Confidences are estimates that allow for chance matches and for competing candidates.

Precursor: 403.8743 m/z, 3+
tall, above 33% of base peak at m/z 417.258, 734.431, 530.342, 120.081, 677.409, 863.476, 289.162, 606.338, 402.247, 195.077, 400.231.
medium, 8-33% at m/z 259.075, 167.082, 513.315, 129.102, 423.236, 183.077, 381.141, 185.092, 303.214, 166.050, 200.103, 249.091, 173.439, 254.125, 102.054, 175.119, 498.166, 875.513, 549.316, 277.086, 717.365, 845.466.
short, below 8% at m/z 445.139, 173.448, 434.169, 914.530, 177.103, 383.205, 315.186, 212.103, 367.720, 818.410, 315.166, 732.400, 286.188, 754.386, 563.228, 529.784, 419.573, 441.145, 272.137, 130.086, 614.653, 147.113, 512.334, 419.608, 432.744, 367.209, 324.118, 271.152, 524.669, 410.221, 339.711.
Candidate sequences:
1. AQM(ox)EGFLNRK (prob. 99%)
Explained intensity: 62%
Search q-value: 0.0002
Measured neutral mass: 1208.601 Da
Stretches of unproven order: A1-Q2
Identified fragments:
  102.054 imm(E)
  120.081 imm(F)
  129.102 y(1)-H2O
  130.086 y(1)-NH3
  147.113 y(1)
  183.077 b(2)-NH3
  200.103 b(2)
  249.091 int(M(ox)E-CO)
  259.075 int(M(ox)E-H2O)
  271.152 int(NR)
  277.086 int(M(ox)E)
  286.188 y(2)-NH3
  303.214 y(2)
  367.720 y(6)++
  400.231 y(3)-NH3
  417.258 y(3)
  423.236 y(7)-H2O++
  512.334 y(4)-H2O
  513.315 y(4)-NH3
  530.342 y(4)
  677.409 y(5)
  734.431 y(6)
  845.466 y(7)-H2O
  863.476 y(7)

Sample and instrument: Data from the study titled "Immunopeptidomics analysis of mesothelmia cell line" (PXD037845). The sample was sourced from Homo sapiens. HLA class I immunopeptidome of a patient-derived epithelioid mesothelioma cell line, explored to find candidate tumor antigens (cancer testis antigens, endogenous retrovirus-derived and modified peptides) for vaccines. HLA-I peptides were immunoprecipitated from one cell line and fractionated into 10 pooled RP-HPLC fractions, each analysed by LC-MS/MS. Digestion enzyme: none used. The peptides were measured on Orbitrap Fusion.